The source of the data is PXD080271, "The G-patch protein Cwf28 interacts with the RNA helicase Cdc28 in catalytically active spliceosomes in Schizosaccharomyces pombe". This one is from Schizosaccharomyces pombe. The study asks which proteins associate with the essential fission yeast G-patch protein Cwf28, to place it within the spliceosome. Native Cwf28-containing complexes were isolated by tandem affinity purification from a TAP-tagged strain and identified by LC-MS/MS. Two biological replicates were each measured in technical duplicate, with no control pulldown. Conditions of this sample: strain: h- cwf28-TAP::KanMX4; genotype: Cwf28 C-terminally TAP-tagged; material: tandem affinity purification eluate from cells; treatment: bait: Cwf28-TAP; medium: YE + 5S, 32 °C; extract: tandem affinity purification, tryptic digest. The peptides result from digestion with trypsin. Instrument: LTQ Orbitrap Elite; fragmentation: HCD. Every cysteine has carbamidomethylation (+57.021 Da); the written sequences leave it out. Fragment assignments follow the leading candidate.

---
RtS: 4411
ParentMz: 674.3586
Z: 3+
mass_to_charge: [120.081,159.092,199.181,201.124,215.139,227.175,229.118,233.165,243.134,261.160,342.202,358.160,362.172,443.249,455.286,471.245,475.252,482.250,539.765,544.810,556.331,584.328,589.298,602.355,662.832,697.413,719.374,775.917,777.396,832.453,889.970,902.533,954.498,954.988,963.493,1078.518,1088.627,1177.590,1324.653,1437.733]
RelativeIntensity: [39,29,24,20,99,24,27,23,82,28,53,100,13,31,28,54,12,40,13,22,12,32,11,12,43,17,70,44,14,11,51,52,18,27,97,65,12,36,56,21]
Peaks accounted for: y5 at 719.374 | y7 at 963.493 | y7++ at 482.250 | y8 at 1078.518 | y8++ at 539.765 | y9 at 1177.590 | y9++ at 589.298 | y10 at 1324.653 | y10++ at 662.832 | y11 at 1437.733 | y12++ at 775.917 | y13++ at 832.453 | y14++ at 889.970 | y15++ at 954.498 | b2 at 243.134 | b3 at 358.160 | b4 at 471.245 | b5 at 584.328 | b6 at 697.413 | a2 at 215.139 | a4 at 443.249 | a5 at 556.331 | internal II-CO at 199.181 | internal DI-CO at 201.124 | internal II at 227.175 | internal DI at 229.118 | internal IF-CO at 233.165 | internal IF at 261.160 | internal DII at 342.202 | internal FVD at 362.172 | internal DIII at 455.286 | internal IFVD at 475.252 | imm F at 120.081 | imm W at 159.092
Best hit: LEDIIIFVDPFEEWKK
Estimated probability: 0.99
PTMs: none; Elemental formula: C98H145N19O27; Calculated mass: 2020.0557 Da; Bond coverage: 10 of 15; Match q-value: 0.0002; Protein: Peptidyl-prolyl cis-trans isomerase cyp8 (cyp8, Q09928); Protein positions: 423-438; Organism: Schizosaccharomyces pombe; Order not fixed by the main ion series: P10-F11, E12-K16